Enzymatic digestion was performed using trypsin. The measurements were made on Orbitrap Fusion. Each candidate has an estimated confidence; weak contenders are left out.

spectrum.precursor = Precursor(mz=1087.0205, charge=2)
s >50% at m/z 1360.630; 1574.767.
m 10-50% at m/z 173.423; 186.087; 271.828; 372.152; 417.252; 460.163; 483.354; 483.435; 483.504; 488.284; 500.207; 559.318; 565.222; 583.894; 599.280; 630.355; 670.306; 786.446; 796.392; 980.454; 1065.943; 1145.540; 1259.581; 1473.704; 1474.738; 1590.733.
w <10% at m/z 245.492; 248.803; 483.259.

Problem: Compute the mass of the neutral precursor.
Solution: Neutral mass = 2 × (m/z − 1.00728) = 2172.026 Da.

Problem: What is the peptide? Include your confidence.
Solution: NAADQVTLTNDEDGVAAAIER
Reliability: 99%

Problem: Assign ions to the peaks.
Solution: 417.25 y3, 488.28 y4, 559.32 y5, 630.36 y6, 786.45 y8, 1145.54 y11, 1259.58 y12, 1360.63 y13, 1473.70 y14, 1574.77 y15, 186.09 b2, 372.15 b4, 500.21 b5, 599.28 b6, 796.39 b8-NH3, 460.16 internal-TNDE

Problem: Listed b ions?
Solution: b2, b4, b5 and b6.

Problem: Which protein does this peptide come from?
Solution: Cof-type HAD-IIB family hydrolase (WMQ36_24595, A0ABV1DCN5, Enterocloster hominis), residues 251 to 271.

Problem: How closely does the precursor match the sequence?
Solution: From the calculated m/z, 1087.0220, an error of -1.4 ppm follows.

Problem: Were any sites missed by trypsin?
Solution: No site was missed.